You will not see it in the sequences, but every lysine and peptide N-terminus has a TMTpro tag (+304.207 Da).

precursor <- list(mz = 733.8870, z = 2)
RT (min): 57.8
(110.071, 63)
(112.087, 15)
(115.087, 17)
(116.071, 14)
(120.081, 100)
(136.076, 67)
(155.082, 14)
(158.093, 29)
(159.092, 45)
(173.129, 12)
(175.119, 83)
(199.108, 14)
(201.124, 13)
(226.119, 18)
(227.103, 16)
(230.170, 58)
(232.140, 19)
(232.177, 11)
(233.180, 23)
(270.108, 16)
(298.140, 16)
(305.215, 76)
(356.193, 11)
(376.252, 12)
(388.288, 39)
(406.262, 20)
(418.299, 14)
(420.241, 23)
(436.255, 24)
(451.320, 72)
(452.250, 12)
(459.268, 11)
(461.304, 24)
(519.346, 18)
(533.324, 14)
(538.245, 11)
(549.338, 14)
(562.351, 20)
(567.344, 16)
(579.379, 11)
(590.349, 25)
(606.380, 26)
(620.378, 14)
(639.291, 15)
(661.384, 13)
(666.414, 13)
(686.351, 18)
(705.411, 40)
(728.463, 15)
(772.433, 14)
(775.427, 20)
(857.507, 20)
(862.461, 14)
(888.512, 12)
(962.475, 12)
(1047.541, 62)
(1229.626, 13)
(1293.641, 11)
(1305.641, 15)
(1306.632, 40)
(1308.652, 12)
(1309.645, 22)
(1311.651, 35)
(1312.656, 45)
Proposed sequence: DLQNLMSWR [firm, 99%]
Mods: only the fixed ones
Calculated mass: 1465.7672 Da
Mass error: -5.3 ppm
Bonds covered: 6 of 8
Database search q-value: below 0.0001
Species: Homo sapiens
Precursor neutral mass: 1465.759 Da
Residues the ladder does not order: M6-W8
Fragment annotation: R-NH3 immonium 112.087, y1-NH3 158.093, W immonium 159.092, y1 175.119, tag ion 305.215, b1 420.241, b2 533.324, b3 661.384, b4 775.427, b5 888.512, y8 1047.541

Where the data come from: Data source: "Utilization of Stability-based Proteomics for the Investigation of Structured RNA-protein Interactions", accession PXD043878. The sample originates from Homo sapiens. Sample details: strain: LNCaP; material: nuclear lysate. The protease used was trypsin. MS instrument: Orbitrap Exploris 480 | fragmentation: HCD.